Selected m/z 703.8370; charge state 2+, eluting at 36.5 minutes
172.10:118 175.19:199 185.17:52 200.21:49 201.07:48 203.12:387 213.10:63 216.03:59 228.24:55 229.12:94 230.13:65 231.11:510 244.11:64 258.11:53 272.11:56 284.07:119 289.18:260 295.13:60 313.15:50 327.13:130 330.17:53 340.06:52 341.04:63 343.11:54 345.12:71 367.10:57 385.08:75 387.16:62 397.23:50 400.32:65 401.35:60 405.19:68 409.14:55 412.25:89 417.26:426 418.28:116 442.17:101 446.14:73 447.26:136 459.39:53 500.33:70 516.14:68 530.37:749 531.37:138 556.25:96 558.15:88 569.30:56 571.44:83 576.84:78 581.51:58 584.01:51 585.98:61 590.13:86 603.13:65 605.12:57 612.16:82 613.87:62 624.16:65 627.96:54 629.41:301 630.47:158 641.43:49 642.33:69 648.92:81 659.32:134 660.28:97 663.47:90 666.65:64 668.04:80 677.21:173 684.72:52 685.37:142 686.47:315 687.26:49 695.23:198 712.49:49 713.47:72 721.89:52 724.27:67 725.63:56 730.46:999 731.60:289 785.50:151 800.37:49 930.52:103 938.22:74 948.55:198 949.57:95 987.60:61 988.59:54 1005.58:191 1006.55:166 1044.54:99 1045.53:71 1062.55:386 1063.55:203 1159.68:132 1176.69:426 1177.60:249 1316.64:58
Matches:
- TENGGW(+31.99)TVIQNR	high, 90%
Mods: dioxidation on W6 | Formula: C58H91N19O22 | Monoisotopic mass: 1405.6586 Da | Bonds covered: 10 of 11 | Measured neutral mass: 1405.659 Da
Peak assignments:
ion	m/z
y1	175.19
a2	203.12
b2-H2O	213.10
b2	231.11
y2-NH3	272.11
y2	289.18
b3-H2O	327.13
b3	345.12
b4-NH3	385.08
y3-NH3	400.32
y3	417.26
y3+i	418.28
b5-NH3	442.17
y4	530.37
y4+i	531.37
y5	629.41
y5+i	630.47
b6-H2O	659.32
b6	677.21
y6-H2O	712.49
y6-NH3	713.47
y6	730.46
y6+i	731.60
y7-H2O	930.52
y7	948.55
y7+i	949.57
y8-H2O	987.60
y8	1005.58
y9-H2O	1044.54
y9	1062.55
y9+i	1063.55
y10-NH3	1159.68
y10	1176.69
y10+i	1177.60

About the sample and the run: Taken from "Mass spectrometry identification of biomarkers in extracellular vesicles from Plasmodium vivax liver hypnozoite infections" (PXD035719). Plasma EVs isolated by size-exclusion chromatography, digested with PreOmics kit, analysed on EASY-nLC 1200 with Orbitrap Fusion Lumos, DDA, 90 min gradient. Conditions of this sample: material: plasma extracellular vesicles. The peptides result from digestion with trypsin. The instrument was Orbitrap Fusion Lumos, and the fragmentation method was HCD. Fragments were measured at unit resolution, so match them within 0.5 m/z.